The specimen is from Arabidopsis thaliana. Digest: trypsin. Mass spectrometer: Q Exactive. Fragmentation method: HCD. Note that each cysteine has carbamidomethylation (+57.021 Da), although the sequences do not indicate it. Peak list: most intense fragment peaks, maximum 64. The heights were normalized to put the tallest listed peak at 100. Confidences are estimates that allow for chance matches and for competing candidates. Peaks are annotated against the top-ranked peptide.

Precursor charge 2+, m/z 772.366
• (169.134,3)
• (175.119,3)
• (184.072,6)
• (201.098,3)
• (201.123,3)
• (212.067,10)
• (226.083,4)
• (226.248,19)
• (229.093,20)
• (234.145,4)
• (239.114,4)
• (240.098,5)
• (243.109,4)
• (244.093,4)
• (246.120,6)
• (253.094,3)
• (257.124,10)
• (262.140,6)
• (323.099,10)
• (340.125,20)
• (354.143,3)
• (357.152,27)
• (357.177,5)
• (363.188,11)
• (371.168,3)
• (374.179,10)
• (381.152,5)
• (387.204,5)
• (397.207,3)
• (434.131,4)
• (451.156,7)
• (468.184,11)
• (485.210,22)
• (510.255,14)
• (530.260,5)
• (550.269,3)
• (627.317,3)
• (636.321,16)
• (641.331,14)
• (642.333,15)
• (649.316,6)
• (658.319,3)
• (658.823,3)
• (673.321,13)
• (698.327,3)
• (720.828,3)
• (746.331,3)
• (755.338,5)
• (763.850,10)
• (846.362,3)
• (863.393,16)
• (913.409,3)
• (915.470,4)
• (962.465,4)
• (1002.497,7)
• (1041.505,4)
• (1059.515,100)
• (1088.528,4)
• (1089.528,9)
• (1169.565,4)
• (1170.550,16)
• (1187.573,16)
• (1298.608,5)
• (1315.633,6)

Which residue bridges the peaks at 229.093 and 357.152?
Gap 128.059: glutamine (Q), residue mass 128.059.

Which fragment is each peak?
262.140 [y2 +DK] | 363.188 [y3 +T] | 510.255 [y4 +F] | 673.321 [y5 +Y] | 863.393 [y6 +W(+3.99)] | 962.465 [y7 +V] | 1059.515 [y8 +P] | 530.260 [y8^2] | 1187.573 [y9 +Q] | 1315.633 [y10 +Q] | 658.319 [y10^2] | 229.093 [b2 +NN] | 357.152 [b3 +Q] | 485.210 [b4 +Q] | 846.362 [y6-NH3] | 1041.505 [y8-H2O] | 1169.565 [y9-H2O] | 1170.550 [y9-NH3] | 1298.608 [y10-NH3] | 649.316 [y10-H2O^2] | 212.067 [b2-NH3] | 340.125 [b3-NH3] | 468.184 [b4-NH3] | 201.098 [a2] | 763.850 [precursor-NH3^2] | 243.109 [int. NQ] | 257.124 [int. QQ] | 354.143 [int. W(+3.99)Y] | 371.168 [int. NQQ] | 387.204 [int. PVW(+3.99)] | 550.269 [int. PVW(+3.99)Y] | 658.823 [y10^2 iso1]

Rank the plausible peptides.
NNQQPVW(+3.99)YFTDK (0.90)

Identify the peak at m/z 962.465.
m/z 962.465: y7, the last 7 residues (VWYFTDK), charge 1+.

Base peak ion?
m/z 1059.515 corresponds to y8, i.e. the last 8 residues (PVWYFTDK), charge 1+.

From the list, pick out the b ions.
b2, b3 and b4.

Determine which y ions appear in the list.
y2, y3, y4, y5, y6, y7, y8, y9 and y10.